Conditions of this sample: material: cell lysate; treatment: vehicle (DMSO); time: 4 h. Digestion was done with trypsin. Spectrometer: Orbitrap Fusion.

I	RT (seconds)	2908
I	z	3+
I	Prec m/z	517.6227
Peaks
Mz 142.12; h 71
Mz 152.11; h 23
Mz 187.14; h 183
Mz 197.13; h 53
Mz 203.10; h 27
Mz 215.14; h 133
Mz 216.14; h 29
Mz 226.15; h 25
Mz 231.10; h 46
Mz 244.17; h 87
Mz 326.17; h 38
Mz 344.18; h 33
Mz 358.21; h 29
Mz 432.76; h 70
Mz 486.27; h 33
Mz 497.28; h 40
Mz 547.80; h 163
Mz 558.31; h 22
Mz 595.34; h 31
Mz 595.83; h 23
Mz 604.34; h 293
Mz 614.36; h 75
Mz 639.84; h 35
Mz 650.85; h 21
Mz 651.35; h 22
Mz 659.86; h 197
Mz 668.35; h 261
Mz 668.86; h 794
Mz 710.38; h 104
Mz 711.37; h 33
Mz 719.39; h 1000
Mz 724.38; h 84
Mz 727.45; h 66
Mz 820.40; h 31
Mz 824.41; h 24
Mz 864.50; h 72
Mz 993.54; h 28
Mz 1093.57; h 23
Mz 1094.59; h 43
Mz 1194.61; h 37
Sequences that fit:
1) ITELTEHLKQNPK (prob. 99%)
Modifications: none; Calculated monoisotopic mass: 1549.8464 Da; Bond coverage: 11 of 12; Precursor neutral mass: 1549.846 Da
Assigned peaks:
a(2) 187.14
b(2)-H2O 197.13
int. TE-CO 203.10
b(2) 215.14
y(2)-H2O 226.15
int. TE 231.10
y(2) 244.17
b(3)-H2O 326.17
b(3) 344.18
y(3) 358.21
y(7)^2+ 432.76
y(4) 486.27
y(8)^2+ 497.28
y(9)^2+ 547.80
b(5) 558.31
y(10)-H2O^2+ 595.34
y(10)-NH3^2+ 595.83
y(10)^2+ 604.34
y(5) 614.36
y(11)-H2O^2+ 659.86
y(11)^2+ 668.86
y(12)-H2O^2+ 710.38
y(12)^2+ 719.39
y(6) 727.45
b(7) 824.41
y(7) 864.50
y(8) 993.54
y(9) 1094.59